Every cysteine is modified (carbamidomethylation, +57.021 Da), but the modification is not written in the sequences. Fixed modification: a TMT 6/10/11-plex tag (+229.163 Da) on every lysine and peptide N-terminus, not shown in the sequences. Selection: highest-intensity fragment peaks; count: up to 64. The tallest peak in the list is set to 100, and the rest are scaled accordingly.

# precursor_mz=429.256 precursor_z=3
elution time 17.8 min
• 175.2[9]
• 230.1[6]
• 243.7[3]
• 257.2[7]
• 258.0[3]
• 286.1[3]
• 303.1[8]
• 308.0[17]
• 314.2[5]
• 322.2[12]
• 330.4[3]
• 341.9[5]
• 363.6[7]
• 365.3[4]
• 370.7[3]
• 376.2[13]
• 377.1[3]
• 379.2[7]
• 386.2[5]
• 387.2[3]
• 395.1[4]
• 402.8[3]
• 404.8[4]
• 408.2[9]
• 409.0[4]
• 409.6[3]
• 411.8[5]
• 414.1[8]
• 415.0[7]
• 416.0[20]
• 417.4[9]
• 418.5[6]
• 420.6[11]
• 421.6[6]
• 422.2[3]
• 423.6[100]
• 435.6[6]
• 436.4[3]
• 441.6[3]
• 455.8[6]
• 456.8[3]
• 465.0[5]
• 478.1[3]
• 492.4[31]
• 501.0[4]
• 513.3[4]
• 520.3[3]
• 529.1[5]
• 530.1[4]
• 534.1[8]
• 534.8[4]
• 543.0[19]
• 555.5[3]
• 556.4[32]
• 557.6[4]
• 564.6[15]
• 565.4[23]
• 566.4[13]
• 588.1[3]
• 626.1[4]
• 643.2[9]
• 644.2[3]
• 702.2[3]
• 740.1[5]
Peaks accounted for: 175.2: y1, 303.1: y2, 416.0: y3, 529.1: y4, 386.2: b1, 492.4: b6++, 556.4: b7++, 322.2: y5++ or b3++, 643.2: y5 or b3
Best hit: RQENLLQR
Reliability: 90%
Not ruled out: RQELLNQR (confidence 5%)
PTMs: only the fixed ones; Formula: C51[13C]4H97N18[15N]O16; Bond coverage: 5 of 7; Protein match: Golgin subfamily A member 4 (Golga4, Q91VW5); Protein positions: 310-317; Species: Mus musculus; Precursor neutral mass: 1284.746 Da; Residues whose order the peaks leave open: Q2-N4

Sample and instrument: The sample originates from Mus musculus. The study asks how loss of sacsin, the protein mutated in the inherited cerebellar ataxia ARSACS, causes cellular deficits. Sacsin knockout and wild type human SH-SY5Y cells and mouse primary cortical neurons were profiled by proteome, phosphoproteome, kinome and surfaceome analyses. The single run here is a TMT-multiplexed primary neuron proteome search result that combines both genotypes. The proteins were cleaved with trypsin. Fragmentation mode: CID. Fragment m/z values are accurate only to about 0.5.